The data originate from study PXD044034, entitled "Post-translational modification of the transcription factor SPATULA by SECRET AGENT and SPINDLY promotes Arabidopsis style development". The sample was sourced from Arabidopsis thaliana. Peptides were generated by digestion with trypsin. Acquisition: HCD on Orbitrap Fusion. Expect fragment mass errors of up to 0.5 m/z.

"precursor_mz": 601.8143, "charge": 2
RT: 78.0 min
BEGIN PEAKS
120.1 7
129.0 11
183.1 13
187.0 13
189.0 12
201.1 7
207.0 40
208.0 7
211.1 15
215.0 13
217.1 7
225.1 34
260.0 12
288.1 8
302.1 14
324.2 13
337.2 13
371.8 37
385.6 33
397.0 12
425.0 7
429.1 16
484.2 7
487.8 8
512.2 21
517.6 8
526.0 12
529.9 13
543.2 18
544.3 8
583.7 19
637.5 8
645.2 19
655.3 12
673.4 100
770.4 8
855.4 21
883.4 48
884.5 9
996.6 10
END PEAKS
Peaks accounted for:
207.0 → y2+
225.1 → b2+
371.8 → b3+
429.1 → b4+
526.0 → b5+
673.4 → b6+
337.2 → b6++
770.4 → b7+
385.6 → b7++
883.4 → b8+
996.6 → b9+
189.0 → y2-H2O+
302.1 → y3-H2O+
512.2 → y5-H2O+
655.3 → b6-H2O+
855.4 → a8+
120.1 → imm(F)
884.5 → b8+ isotope
Peptide candidates:
#1 SHFGPFPLLTS (confidence 99%)
Elemental formula: C58H83N13O15 | Calculated mass: 1201.6132 Da | Explained intensity: 64% | Cleavages seen: 8 of 10 | Measured neutral mass: 1201.614 Da | Order not fixed by the main ion series: S1-H2, T10-S11